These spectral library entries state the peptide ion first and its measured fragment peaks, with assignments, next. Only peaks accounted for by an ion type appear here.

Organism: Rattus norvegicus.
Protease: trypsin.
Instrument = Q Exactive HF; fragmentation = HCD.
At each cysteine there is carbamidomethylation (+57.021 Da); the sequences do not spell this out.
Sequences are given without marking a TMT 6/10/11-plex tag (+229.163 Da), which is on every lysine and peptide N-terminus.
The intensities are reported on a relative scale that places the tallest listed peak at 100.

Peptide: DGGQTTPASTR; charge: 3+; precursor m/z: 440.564
175.119 = 100 <y(1)>
531.289 = 35 <y(5)>
587.300 = 12 <b(4)>
266.148 = 8 <y(5)++>
670.336 = 7 <b(5)-H2O>
434.238 = 6 <y(4)>
158.093 = 5 <y(1)-NH3>
230.171 = 5 <intact tag>
363.200 = 4 <y(3)>
688.348 = 4 <b(5)>
559.308 = 3 <a(4)>
112.087 = 3 <R-NH3 immonium>
101.071 = 2 <Q immonium>
514.264 = 2 <y(5)-NH3>
733.392 = 2 <y(7)>
157.109 = 2 <y(1)-H2O>
402.219 = 2 <b(2)>
Confidence in the match: 0.99

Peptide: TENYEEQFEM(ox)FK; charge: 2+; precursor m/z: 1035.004
1003.005 = 100 <p-CH4SO++>
230.171 = 22 <intact tag>
376.277 = 17 <y(1)>
866.408 = 7 <b(5)>
1026.491 = 7 <p-NH3++>
995.465 = 7 <b(6)>
606.386 = 7 <y(3)-CH4SO>
574.307 = 6 <b(3)>
331.220 = 6 <b(1)>
460.260 = 6 <b(2)>
1399.625 = 6 <b(9)>
523.344 = 5 <y(2)>
1025.988 = 4 <p-H2O++>
1124.513 = 4 <b(7) iso1>
670.379 = 4 <y(3)>
1123.516 = 4 <b(7)>
737.370 = 3 <b(4)>
735.421 = 2 <y(4)-CH4SO>
882.497 = 2 <y(5)-CH4SO>
Confidence in the match: 0.99

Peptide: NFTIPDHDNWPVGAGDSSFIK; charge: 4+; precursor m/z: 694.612
376.276 = 100 <y(1)>
489.361 = 90 <y(2)>
120.081 = 52 <F immonium>
735.355 = 38 <b(10)++>
642.315 = 32 <b(9)++>
636.431 = 27 <y(3)>
705.419 = 23 <b(4)>
230.171 = 21 <intact tag>
110.072 = 19 <H immonium>
574.323 = 19 <b(3)-H2O>
592.329 = 15 <b(3)>
723.464 = 14 <y(4)>
833.414 = 13 <b(12)++>
585.295 = 12 <b(8)++>
917.501 = 12 <b(6)>
861.929 = 10 <b(13)++>
169.134 = 8 <internal PV-CO>
197.130 = 7 <internal PV>
497.237 = 7 <internal PVGAGD>
1469.710 = 6 <b(10)>
301.117 = 6 <internal GAGD>
677.419 = 5 <a(4)>
775.370 = 5 <b(11)-NH3++>
Confidence in the match: 0.99